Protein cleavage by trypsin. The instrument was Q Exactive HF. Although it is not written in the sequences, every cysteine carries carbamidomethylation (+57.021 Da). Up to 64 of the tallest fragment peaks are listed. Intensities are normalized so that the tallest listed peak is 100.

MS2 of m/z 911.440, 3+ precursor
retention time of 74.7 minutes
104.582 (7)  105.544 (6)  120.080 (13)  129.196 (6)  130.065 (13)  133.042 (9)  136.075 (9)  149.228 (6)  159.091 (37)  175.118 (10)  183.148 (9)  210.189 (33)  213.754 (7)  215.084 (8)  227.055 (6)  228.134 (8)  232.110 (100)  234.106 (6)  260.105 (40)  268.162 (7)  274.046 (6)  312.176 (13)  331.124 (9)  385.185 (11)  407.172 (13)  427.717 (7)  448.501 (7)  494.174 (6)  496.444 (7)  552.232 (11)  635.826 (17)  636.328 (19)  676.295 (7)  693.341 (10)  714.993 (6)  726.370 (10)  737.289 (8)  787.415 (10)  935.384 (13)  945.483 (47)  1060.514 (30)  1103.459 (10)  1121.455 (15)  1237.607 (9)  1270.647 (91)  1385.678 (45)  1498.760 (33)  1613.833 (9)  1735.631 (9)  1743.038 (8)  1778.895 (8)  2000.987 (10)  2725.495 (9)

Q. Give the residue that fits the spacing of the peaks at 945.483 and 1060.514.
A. The peaks are 115.031 apart, matching aspartate (D) with residue mass 115.027.

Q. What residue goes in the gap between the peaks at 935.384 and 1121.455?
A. Between the peaks lies a gap of 186.071, matching tryptophan (W), for which the residue mass is 186.079.

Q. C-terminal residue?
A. R = arginine.

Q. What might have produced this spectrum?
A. CVFTDNPTWIIDPIDGTTNFIHR
How sure: 0.99

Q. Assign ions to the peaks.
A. {"232.110": "a2", "1270.647": "y11", "945.483": "y8", "1385.678": "y12", "260.105": "b2", "159.091": "immonium W", "1498.760": "y13", "1060.514": "y9", "636.328": "y11++ isotope", "635.826": "y11++", "1121.455": "b9", "312.176": "y2", "120.080": "immonium F", "935.384": "b8", "407.172": "b3", "385.185": "int. PTW", "693.341": "y12++", "787.415": "y6", "1103.459": "b9-H2O", "175.118": "y1", "331.124": "int. TDN", "133.042": "a1", "737.289": "b6"}